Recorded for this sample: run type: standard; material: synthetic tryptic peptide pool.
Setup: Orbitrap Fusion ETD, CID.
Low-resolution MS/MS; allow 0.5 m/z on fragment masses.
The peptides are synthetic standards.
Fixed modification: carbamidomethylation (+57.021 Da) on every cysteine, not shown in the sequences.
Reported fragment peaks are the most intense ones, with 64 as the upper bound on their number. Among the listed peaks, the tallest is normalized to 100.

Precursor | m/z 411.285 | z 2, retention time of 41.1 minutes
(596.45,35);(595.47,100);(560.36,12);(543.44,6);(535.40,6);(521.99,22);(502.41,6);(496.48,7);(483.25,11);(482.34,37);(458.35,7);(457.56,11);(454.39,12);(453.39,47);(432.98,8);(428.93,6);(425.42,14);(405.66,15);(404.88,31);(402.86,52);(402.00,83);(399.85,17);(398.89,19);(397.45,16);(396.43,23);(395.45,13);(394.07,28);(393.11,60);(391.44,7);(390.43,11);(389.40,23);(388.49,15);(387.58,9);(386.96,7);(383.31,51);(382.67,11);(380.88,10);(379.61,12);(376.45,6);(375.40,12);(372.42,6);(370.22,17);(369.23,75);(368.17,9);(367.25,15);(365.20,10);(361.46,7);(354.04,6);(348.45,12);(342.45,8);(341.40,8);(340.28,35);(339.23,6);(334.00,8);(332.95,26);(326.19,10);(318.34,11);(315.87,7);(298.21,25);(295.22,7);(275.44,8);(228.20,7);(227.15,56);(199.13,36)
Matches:
  LLLLPPR	likely
Peaks accounted for: a2+ = 199.13, b2+ = 227.15, y5++ = 298.21, b3+ = 340.28, y3+ = 369.23, y3+ M+1 = 370.22, precursor-H2O++ = 402.00, b4+ = 453.39, b4+ M+1 = 454.39, y4+ = 482.34, y4+ M+1 = 483.25, y5+ = 595.47, y5+ M+1 = 596.45